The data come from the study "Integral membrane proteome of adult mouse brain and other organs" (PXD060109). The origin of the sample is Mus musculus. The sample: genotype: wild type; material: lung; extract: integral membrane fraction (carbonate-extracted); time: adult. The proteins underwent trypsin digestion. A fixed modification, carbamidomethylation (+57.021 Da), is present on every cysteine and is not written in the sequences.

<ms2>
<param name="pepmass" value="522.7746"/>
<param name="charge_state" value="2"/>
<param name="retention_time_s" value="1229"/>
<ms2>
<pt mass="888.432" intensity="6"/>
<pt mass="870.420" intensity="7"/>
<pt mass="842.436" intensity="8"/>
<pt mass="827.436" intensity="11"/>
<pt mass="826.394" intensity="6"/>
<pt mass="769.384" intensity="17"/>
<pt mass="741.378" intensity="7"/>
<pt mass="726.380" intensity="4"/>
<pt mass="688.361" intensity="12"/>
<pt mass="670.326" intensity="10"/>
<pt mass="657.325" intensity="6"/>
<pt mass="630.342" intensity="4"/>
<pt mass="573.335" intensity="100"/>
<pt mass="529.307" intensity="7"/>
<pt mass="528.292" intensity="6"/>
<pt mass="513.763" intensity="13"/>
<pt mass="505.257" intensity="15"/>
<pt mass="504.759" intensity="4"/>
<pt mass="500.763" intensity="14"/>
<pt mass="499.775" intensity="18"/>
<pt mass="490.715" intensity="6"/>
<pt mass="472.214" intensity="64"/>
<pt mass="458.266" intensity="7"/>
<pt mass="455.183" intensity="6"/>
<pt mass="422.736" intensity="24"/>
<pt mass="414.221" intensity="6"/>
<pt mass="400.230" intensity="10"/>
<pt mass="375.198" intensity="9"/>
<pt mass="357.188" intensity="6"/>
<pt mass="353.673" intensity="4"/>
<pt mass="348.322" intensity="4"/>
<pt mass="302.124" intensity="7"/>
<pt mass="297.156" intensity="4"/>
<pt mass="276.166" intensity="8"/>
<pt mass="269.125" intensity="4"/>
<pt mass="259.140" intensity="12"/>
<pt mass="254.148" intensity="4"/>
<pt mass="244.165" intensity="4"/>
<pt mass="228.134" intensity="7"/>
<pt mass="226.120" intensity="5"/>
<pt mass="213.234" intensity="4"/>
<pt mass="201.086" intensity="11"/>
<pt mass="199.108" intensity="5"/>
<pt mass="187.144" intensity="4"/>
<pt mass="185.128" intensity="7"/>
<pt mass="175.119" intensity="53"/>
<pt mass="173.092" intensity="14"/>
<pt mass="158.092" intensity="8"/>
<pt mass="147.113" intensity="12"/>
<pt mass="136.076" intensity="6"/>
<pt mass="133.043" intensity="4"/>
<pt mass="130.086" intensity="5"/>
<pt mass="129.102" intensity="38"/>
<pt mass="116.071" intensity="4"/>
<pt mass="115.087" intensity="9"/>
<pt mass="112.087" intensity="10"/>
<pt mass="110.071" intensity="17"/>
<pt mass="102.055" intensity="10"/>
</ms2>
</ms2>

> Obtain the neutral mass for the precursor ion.
1043.535 Da, calculated as (m/z − 1.00728) × 2.

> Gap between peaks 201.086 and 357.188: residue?
Between the peaks lies a gap of 156.102, matching arginine (R), for which the residue mass is 156.101.

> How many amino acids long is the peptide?
Length: 9 residues.

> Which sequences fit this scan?
AERDPTVTR
Estimated probability: 0.99

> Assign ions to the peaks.
imm E 102.055, imm R-NH3 112.087, y1-NH3 158.092, a2 173.092, y1 175.119, int PT 199.108, b2 201.086, y2-NH3 259.140, y2 276.166, b3 357.188, y7-NH3++ 414.221, y7++ 422.736, b4-NH3 455.183, y4-H2O 458.266, b4 472.214, p-H2O++ 513.763, y5 573.335, y6 688.361, b7 769.384, y7-NH3 827.436

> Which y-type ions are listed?
y1, y2, y5, y6 and y7.